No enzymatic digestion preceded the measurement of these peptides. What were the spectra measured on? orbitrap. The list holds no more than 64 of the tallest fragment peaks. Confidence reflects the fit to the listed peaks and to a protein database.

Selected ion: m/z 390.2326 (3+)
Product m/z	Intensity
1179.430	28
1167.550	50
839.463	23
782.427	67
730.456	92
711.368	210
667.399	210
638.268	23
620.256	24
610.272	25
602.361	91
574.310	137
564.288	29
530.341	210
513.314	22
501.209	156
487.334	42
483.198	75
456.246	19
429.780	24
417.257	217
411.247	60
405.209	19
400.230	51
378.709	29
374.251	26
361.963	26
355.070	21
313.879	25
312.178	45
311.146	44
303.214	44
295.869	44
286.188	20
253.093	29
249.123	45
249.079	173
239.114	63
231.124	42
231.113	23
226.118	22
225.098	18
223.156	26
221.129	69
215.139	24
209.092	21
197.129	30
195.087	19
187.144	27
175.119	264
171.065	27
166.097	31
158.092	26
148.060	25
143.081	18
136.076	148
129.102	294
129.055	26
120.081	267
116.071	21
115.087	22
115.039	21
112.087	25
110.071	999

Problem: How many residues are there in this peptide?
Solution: 9 residues long.

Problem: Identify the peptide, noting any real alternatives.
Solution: FYKKDLAKR
Est. probability: 99%

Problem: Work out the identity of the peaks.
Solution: y1+ +R 175.119; y2+ +K 303.214; y3+ +A 374.251; y4+ +L 487.334; y5+ +D 602.361; y6+ +K 730.456; y7++ +K 429.780; y1-NH3+ 158.092; y2-NH3+ 286.188; imm R-NH3 112.087; imm F 120.081; imm Y 136.076
Probably mixed in: HTFDHINKR [z=3] - b2+ 239.114; y3+ 417.257; b4+ 501.209; y4+ 530.341; b5+ 638.268; y5+ 667.399; y6+ 782.427